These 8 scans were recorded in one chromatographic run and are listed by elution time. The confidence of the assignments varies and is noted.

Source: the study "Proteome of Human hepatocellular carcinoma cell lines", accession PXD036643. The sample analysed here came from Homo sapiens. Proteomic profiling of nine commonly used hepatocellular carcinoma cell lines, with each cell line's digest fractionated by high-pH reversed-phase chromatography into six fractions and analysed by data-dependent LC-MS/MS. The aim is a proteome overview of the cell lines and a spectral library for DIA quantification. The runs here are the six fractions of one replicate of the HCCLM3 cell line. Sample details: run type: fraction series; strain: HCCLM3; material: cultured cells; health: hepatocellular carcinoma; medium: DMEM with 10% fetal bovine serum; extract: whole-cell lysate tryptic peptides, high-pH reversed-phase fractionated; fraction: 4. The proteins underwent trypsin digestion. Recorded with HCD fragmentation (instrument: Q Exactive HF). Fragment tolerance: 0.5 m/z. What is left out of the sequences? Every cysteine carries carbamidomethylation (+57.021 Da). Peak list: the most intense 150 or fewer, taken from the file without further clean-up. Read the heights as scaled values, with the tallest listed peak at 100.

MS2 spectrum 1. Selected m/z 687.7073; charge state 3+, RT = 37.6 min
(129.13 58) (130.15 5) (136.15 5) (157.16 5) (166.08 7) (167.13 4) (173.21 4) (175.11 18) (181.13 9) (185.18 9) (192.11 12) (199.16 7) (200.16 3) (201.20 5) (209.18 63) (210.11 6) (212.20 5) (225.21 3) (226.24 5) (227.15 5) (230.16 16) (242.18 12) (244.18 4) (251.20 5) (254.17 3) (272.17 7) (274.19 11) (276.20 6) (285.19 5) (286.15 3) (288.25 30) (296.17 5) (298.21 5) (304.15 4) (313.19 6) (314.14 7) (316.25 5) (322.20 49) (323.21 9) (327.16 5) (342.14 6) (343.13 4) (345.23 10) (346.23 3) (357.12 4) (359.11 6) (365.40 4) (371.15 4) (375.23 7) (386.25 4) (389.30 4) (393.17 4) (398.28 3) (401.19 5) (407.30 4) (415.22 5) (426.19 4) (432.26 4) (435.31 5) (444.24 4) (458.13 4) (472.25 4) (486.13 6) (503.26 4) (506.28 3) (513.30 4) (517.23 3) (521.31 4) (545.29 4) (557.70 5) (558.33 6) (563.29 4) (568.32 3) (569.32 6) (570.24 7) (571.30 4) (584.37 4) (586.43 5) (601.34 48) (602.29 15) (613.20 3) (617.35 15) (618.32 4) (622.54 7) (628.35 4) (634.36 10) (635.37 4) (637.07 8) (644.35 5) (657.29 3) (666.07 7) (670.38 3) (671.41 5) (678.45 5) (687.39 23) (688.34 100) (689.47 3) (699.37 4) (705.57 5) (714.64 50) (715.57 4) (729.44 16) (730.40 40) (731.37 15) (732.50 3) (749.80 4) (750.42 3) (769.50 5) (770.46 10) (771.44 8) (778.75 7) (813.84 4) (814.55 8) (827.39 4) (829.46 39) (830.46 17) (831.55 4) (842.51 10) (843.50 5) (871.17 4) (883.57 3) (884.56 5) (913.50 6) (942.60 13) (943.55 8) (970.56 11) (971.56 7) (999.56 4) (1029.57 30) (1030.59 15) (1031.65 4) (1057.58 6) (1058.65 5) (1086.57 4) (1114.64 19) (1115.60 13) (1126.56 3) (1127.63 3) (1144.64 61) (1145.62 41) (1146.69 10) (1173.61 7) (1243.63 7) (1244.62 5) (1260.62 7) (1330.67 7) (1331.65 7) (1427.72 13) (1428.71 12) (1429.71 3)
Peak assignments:
157.16 → y(1)-H2O
175.11 → y(1)
181.13 → a(2)
209.18 → b(2)
244.18 → y(2)-H2O
304.15 → b(3)-H2O
322.20 → b(3)
375.23 → y(3)
435.31 → b(4)
506.28 → b(5)
545.29 → b(6)-H2O
563.29 → b(6)
601.34 → y(5)
602.29 → y(5) isotope
622.54 → y(12)^2
634.36 → b(7)
635.37 → b(7) isotope
666.07 → y(13)^2
705.57 → y(14)-H2O^2
714.64 → y(14)^2
729.44 → y(6)
842.51 → y(7)
843.50 → y(7) isotope
913.50 → y(8)
970.56 → y(9)
971.56 → y(9) isotope
1057.58 → y(10)
1058.65 → y(10) isotope
1114.64 → y(11)
1115.60 → y(11) isotope
1243.63 → y(12)
1244.62 → y(12) isotope
1330.67 → y(13)
1331.65 → y(13) isotope
1427.72 → y(14)
1428.71 → y(14) isotope
Proposed peptide: AHLIAGAPSEGSGALKPELSR 0.99
Theoretical neutral mass: 2060.1015 Da
Bond coverage: 17 of 20
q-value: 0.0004

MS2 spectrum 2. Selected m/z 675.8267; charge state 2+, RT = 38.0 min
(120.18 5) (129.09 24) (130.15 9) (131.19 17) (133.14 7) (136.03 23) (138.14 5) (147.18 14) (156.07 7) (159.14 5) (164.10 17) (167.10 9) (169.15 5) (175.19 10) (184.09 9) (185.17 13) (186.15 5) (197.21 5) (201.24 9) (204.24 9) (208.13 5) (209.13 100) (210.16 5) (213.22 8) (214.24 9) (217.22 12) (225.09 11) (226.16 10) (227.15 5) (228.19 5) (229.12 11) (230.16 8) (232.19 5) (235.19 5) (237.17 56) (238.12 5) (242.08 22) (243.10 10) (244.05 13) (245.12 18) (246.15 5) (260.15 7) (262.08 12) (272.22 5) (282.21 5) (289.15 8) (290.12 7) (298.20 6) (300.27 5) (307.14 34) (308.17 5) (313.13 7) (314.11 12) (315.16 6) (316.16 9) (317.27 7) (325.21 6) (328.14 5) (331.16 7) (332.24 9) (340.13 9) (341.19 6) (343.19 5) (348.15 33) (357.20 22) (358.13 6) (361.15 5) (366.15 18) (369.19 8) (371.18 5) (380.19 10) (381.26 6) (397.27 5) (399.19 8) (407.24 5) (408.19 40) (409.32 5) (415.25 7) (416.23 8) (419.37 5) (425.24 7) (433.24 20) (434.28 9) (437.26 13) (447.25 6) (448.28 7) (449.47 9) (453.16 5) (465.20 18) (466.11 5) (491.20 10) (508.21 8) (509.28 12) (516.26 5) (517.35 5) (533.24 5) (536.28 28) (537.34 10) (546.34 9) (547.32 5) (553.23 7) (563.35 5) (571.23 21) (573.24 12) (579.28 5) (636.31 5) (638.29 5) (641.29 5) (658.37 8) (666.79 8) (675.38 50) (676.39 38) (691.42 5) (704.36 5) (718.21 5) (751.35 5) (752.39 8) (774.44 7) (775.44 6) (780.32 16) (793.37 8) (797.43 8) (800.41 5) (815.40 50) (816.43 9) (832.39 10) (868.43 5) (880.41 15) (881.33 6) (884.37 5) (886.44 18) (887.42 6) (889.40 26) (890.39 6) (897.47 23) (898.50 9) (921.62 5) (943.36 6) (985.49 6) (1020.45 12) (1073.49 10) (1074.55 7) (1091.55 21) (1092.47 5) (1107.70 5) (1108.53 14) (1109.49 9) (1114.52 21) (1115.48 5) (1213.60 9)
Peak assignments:
129.09 → y(1)-H2O
136.03 → Y immonium
147.18 → y(1)
209.13 → a(2)
237.17 → b(2)
289.15 → y(2)-H2O
307.14 → y(2)
348.15 → b(3)-H2O
366.15 → b(3)
408.19 → y(3)
409.32 → y(3) isotope
437.26 → a(4)
447.25 → b(4)-H2O
465.20 → b(4)
466.11 → b(4) isotope
536.28 → b(5)
537.34 → b(5) isotope
553.23 → y(4)-H2O
571.23 → y(4)
666.79 → parent-H2O^2
752.39 → a(7)
780.32 → b(7)
797.43 → y(6)-H2O
815.40 → y(6)
816.43 → y(6) isotope
868.43 → y(7)-H2O
886.44 → y(7)
887.42 → y(7) isotope
985.49 → y(8)
1114.52 → y(9)
1115.48 → y(9) isotope
1213.60 → y(10)
Proposed peptide: HVEVAPFYTCK 0.99
Theoretical neutral mass: 1349.6438 Da
Bond coverage: 9 of 10
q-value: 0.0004

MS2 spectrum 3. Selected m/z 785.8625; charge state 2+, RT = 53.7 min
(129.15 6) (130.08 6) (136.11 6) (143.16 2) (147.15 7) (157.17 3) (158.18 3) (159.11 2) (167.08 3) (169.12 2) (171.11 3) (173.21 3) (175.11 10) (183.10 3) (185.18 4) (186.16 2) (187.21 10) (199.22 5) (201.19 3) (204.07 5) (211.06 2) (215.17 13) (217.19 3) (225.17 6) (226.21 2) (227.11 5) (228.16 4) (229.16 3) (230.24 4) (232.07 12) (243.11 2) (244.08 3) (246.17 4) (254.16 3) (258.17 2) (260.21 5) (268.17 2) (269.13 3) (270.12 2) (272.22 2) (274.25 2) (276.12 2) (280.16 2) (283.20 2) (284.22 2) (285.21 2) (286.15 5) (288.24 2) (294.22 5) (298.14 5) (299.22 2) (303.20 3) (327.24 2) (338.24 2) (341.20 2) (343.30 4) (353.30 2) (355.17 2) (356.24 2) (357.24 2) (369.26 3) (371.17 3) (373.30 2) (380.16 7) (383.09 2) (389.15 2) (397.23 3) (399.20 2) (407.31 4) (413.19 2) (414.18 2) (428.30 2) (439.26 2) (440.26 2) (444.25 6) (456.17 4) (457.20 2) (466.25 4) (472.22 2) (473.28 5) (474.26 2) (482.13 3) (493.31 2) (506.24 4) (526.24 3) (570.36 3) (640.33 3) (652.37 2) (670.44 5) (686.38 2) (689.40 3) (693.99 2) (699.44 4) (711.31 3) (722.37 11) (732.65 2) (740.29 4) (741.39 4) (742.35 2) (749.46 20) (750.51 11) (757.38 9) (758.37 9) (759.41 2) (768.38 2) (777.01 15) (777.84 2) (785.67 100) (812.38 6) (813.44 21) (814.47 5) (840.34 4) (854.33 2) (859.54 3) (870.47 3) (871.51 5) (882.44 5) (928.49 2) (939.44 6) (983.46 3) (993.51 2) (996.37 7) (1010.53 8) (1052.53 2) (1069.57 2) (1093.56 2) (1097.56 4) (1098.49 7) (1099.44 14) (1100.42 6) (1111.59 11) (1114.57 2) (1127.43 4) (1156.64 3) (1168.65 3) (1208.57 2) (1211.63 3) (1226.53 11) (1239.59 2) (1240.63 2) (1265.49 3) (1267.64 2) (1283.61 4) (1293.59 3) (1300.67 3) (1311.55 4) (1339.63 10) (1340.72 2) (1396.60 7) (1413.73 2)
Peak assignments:
147.15 → y(1)
204.07 → a(2)
232.07 → b(2)
243.11 → y(2)-NH3
260.21 → y(2)
444.25 → y(4)
670.44 → y(12)^2
689.40 → y(6)
777.01 → parent-H2O^2
840.34 → y(7)
882.44 → b(8)
939.44 → y(8)
996.37 → b(9)
1010.53 → y(9)
1093.56 → y(10)-H2O
1111.59 → y(10)
1127.43 → b(10)
1208.57 → y(11)-H2O
1226.53 → y(11)
1311.55 → b(12)
1339.63 → y(12)
1340.72 → y(12) isotope
Proposed peptide: ACLDTAVENMPSLK + a sodium ion in place of a proton (+21.982 Da) (site open) 0.90

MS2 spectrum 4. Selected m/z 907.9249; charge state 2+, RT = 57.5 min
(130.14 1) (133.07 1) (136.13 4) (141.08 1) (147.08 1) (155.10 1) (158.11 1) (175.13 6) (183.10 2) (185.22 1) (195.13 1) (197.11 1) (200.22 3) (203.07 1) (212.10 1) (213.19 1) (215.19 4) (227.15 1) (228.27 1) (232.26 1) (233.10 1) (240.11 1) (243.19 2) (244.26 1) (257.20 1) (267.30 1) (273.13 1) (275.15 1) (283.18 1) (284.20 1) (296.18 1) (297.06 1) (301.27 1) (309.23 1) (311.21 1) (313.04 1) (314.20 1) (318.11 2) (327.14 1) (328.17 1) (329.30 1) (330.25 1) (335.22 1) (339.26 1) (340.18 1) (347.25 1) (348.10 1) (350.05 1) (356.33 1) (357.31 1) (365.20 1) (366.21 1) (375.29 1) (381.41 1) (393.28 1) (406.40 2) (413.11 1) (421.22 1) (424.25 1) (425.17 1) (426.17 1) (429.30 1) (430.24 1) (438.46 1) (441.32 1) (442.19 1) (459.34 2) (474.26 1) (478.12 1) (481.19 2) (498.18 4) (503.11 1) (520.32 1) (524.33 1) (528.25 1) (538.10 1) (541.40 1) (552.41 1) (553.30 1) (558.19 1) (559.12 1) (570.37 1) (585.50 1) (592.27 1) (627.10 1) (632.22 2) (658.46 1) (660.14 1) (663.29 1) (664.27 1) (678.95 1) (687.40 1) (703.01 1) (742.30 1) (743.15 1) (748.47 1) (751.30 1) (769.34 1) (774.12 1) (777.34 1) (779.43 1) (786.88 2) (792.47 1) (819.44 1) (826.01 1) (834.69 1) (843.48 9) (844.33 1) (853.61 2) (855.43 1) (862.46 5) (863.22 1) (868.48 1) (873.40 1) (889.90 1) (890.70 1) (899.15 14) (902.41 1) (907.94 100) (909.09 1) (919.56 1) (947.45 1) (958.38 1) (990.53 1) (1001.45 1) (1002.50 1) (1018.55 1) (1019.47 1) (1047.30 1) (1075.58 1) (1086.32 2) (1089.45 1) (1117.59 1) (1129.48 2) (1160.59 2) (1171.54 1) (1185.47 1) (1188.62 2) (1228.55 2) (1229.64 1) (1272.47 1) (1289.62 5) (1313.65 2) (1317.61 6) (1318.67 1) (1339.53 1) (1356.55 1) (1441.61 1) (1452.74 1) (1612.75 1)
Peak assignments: no ion series assigned
Proposed peptide: no confident match

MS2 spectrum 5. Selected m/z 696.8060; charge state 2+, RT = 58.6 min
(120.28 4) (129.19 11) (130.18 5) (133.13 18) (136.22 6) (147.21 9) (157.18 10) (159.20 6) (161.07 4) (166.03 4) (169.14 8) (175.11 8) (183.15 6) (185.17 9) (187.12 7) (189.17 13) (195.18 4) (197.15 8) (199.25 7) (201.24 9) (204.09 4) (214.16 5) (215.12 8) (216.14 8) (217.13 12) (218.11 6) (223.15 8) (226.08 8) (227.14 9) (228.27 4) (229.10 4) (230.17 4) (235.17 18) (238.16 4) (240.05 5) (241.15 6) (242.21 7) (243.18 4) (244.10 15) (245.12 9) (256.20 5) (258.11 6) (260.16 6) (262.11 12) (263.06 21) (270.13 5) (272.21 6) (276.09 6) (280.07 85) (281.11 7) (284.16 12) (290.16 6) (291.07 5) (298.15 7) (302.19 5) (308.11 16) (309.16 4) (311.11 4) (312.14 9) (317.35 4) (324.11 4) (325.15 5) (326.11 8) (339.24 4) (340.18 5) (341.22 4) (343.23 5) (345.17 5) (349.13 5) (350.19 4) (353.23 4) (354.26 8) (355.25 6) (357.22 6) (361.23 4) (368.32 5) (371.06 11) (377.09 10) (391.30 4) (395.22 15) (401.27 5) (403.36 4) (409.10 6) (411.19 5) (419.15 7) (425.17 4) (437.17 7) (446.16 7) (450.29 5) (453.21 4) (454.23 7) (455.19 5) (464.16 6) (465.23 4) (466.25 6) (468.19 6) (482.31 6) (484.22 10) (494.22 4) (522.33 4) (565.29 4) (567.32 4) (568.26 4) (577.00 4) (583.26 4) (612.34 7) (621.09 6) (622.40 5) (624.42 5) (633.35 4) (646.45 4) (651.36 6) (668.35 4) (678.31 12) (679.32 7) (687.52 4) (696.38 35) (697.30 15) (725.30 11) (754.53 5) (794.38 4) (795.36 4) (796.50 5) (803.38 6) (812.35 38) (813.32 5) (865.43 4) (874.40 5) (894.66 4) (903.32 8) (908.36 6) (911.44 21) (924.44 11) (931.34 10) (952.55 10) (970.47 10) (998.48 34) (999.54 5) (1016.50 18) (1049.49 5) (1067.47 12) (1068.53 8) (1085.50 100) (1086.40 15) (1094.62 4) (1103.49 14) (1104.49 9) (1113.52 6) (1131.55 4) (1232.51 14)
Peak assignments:
133.13 → a(1)
280.07 → a(2)
284.16 → y(2)
290.16 → b(2)-H2O
308.11 → b(2)
371.06 → y(3)
377.09 → b(3)-H2O
395.22 → b(3)
454.23 → a(4)
464.16 → b(4)-H2O
484.22 → y(4)
612.34 → y(5)
668.35 → b(6)
725.30 → y(6)
794.38 → y(7)-H2O
812.35 → y(7)
813.32 → y(7) isotope
911.44 → y(8)
998.48 → y(9)
999.54 → y(9) isotope
1067.47 → y(10)-H2O
1085.50 → y(10)
1086.40 → y(10) isotope
1232.51 → y(11)
Proposed peptide: CFSSVSLQLSQD and a sodium ion in place of a proton (+21.982 Da), position not fixed by the fragments 0.90

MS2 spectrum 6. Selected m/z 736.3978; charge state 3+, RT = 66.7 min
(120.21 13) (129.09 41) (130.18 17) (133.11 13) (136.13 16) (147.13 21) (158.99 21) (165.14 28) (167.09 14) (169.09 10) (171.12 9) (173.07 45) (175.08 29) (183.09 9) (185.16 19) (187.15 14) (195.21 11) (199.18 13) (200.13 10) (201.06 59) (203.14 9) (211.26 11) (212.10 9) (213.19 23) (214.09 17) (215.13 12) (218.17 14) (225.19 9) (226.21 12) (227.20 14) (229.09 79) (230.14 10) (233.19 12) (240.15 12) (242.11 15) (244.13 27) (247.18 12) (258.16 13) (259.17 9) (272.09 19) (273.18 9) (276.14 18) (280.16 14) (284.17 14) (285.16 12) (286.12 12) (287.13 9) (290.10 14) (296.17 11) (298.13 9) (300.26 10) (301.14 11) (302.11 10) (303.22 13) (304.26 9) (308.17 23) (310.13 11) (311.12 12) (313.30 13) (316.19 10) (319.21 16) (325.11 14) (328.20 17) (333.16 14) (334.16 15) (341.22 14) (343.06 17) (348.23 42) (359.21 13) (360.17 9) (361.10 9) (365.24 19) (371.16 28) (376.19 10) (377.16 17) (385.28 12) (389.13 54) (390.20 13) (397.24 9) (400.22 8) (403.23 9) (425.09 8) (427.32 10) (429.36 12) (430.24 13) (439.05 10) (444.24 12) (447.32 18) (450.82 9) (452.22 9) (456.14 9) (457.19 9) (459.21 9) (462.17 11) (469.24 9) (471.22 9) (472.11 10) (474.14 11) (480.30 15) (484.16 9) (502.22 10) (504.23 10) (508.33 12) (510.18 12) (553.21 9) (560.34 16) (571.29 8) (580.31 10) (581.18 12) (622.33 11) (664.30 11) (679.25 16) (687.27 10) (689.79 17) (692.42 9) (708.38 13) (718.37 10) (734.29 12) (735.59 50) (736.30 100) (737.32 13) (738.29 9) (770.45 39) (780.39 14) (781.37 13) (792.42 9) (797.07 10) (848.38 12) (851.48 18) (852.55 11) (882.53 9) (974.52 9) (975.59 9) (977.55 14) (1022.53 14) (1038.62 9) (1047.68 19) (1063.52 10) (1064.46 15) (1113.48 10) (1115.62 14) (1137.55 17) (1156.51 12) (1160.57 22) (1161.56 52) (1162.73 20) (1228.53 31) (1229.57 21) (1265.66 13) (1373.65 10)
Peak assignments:
129.09 → y(1)-H2O
147.13 → y(1)
173.07 → a(2)
201.06 → b(2)
218.17 → y(2)
298.13 → b(3)-H2O
316.19 → b(3)
319.21 → y(3)
403.23 → b(4)
447.32 → y(4)
502.22 → b(5)
560.34 → y(5)
770.45 → y(7)
797.07 → y(14)^2
1022.53 → y(9)
1047.68 → y(19)^2
1137.55 → y(10)
1265.66 → y(11)
Proposed peptide: ISDSVLVDIKDTEPLIQTAK plus a sodium ion in place of a proton (+21.982 Da), site not determined 0.90

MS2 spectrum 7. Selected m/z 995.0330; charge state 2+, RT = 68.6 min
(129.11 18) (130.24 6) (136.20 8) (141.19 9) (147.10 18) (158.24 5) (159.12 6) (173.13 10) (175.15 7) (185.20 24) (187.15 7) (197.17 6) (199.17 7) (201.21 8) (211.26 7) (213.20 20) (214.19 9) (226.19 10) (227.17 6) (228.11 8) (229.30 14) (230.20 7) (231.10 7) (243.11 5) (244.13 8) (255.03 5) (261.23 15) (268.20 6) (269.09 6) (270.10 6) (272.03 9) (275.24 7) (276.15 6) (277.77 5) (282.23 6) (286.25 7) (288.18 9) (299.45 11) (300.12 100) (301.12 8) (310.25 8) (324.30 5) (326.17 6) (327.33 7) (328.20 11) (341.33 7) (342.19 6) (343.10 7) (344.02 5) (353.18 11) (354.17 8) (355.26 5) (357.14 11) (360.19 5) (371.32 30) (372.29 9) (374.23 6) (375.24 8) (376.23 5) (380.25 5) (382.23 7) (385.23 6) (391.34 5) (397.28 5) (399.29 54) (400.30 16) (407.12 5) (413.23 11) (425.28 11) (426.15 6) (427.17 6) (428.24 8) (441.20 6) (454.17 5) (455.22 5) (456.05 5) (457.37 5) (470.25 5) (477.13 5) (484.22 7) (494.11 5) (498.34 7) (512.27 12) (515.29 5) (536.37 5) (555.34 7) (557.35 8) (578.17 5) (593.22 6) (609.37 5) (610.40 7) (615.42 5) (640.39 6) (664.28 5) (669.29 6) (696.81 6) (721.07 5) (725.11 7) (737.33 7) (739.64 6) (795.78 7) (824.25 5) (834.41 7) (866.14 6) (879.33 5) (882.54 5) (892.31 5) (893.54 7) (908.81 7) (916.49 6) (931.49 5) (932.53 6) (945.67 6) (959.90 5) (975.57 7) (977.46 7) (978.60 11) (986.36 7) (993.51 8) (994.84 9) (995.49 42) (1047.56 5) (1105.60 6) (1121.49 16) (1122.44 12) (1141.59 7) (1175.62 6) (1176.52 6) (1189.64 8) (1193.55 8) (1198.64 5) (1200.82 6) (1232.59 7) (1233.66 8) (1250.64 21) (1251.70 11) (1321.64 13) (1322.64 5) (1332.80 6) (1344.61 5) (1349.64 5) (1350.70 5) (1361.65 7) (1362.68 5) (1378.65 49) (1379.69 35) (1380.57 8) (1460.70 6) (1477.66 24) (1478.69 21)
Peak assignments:
129.11 → y(1)-H2O
147.10 → y(1)
159.12 → a(2)
187.15 → b(2)
243.11 → y(2)-H2O
244.13 → y(2)-NH3
261.23 → y(2)
272.03 → a(3)
300.12 → b(3)
357.14 → y(3)-NH3
374.23 → y(3)
399.29 → b(4)
400.30 → b(4) isotope
470.25 → y(4)-NH3
512.27 → b(5)
640.39 → a(7)
1047.56 → y(10)-NH3
1105.60 → b(12)-H2O
1121.49 → y(11)
1122.44 → y(11) isotope
1232.59 → y(12)-H2O
1233.66 → y(12)-NH3
1250.64 → y(12)
1251.70 → y(12) isotope
1321.64 → y(13)
1322.64 → y(13) isotope
1361.65 → y(14)-NH3
1362.68 → y(14)-NH3 isotope
1378.65 → y(14)
1379.69 → y(14) isotope
1460.70 → y(15)-NH3
1477.66 → y(15)
1478.69 → y(15) isotope
Proposed peptide: ADLVIVGAEGVVENGGIINK, carrying a sodium ion in place of a proton (+21.982 Da) at an undetermined site 0.90

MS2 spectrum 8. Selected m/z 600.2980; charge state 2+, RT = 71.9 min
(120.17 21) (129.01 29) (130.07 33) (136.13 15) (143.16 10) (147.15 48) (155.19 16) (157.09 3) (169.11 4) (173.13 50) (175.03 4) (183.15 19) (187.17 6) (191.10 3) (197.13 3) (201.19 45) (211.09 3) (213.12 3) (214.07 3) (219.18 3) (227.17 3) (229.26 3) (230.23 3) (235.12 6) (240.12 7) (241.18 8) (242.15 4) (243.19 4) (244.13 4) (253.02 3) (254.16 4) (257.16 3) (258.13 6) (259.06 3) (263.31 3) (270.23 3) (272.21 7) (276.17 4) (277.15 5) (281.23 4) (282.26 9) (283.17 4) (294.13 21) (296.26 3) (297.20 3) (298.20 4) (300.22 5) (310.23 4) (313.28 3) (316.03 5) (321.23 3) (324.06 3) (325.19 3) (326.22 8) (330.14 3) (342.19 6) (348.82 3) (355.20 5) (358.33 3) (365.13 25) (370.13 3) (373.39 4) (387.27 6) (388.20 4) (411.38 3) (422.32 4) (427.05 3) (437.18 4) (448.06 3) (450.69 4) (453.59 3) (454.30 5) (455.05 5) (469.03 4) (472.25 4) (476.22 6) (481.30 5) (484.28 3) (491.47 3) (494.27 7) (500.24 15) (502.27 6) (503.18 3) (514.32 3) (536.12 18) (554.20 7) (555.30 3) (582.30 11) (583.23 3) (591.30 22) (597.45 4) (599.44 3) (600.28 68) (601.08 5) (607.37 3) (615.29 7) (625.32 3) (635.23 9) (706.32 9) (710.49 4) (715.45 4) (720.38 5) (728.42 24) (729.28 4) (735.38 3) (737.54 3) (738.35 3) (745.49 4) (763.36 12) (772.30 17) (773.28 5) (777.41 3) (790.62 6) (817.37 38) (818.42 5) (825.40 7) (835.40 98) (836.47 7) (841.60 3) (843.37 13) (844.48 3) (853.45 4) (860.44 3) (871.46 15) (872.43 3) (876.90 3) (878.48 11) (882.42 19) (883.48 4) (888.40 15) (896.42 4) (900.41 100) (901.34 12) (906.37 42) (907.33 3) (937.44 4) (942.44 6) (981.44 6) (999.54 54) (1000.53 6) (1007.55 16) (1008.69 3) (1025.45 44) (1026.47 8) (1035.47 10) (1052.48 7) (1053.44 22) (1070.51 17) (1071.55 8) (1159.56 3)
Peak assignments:
120.17 → F immonium
129.01 → y(1)-H2O
130.07 → y(1)-NH3
147.15 → y(1)
173.13 → a(2)
183.15 → b(2)-H2O
201.19 → b(2)
272.21 → a(3)
282.26 → b(3)-H2O
294.13 → y(2)
300.22 → b(3)
365.13 → y(3)
472.25 → b(5)
500.24 → y(9)^2
502.27 → y(4)
536.12 → y(10)^2
591.30 → parent-H2O^2
615.29 → y(5)
728.42 → y(6)
729.28 → y(6) isotope
817.37 → b(8)-H2O
818.42 → b(8)-H2O isotope
825.40 → y(7)-H2O
835.40 → b(8)
836.47 → b(8) isotope
843.37 → y(7)
844.48 → y(7) isotope
882.42 → y(8)-H2O
888.40 → b(9)-H2O
900.41 → y(8)
901.34 → y(8) isotope
906.37 → b(9)
907.33 → b(9) isotope
981.44 → y(9)-H2O
999.54 → y(9)
1000.53 → y(9) isotope
1035.47 → b(10)-H2O
1052.48 → y(10)-H2O
1053.44 → b(10)
1070.51 → y(10)
1071.55 → y(10) isotope
Proposed peptide: EAVGDLLDAFK, carrying a sodium ion in place of a proton (+21.982 Da) at an undetermined site 0.90